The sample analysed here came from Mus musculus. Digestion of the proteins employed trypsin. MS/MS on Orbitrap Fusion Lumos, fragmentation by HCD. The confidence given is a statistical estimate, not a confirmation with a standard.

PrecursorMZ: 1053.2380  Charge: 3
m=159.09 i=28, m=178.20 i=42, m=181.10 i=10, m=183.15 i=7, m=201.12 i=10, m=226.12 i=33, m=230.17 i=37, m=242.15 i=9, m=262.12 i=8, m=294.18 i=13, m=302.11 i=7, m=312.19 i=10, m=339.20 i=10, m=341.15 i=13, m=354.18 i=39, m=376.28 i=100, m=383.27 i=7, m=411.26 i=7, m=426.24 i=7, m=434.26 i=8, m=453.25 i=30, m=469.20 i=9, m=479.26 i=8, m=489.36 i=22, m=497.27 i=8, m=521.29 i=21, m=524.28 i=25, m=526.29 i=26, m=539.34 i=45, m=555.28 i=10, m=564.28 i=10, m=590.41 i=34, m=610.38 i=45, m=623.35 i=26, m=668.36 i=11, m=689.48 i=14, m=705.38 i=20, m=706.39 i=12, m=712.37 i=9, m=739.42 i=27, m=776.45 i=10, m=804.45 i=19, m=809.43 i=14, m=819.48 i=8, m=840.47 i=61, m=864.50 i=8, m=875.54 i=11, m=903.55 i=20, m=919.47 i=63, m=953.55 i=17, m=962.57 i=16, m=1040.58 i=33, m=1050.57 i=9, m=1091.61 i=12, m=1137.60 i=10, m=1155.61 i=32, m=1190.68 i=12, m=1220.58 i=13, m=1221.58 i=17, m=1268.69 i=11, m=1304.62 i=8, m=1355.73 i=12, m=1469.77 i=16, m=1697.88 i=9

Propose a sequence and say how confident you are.
IQPQQVAVWPTLVDINSLDSLTEAYK(tmt)
Certainty: firm, 99%

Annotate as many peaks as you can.
376.28 is y1+, 539.34 is y2+, 610.38 is y3+, 739.42 is y4+, 840.47 is y5+, 953.55 is y6+, 1040.58 is y7+, 1155.61 is y8+, 1268.69 is y9+, 1355.73 is y10+, 1469.77 is y11+, 1697.88 is y13+, 242.15 is b2+, 339.20 is b3+, 864.50 is b8+, 1050.57 is b9+, 1137.60 is y8-H2O+, 294.18 is int(PTL-H2O), 312.19 is int(PTL), 354.18 is int(QPQ), 411.26 is int(PTLV), 453.25 is int(PQQV), 524.28 is int(PQQVA), 526.29 is int(PTLVD), 623.35 is int(PQQVAV), 159.09 is Imm-W, 230.17 is cleaved tag

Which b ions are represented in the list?
b2, b3, b8 and b9.

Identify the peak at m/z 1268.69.
At m/z 1268.69: y9+, corresponding to the last 9 residues (LDSLTEAYK), charge 1+.